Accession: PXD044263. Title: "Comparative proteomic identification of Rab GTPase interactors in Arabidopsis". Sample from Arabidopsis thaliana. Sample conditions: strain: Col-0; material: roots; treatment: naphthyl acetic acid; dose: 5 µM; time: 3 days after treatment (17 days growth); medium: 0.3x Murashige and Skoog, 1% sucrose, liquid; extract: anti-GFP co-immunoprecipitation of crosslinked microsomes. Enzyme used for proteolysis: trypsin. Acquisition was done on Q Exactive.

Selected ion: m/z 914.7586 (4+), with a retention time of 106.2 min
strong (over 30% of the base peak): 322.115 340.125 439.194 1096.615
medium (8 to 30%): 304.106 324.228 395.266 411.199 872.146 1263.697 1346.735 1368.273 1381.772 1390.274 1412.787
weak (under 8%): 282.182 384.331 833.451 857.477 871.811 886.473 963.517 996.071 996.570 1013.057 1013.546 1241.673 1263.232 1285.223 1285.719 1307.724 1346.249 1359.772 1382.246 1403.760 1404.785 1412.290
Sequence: not identified
Precursor neutral mass: 3655.005 Da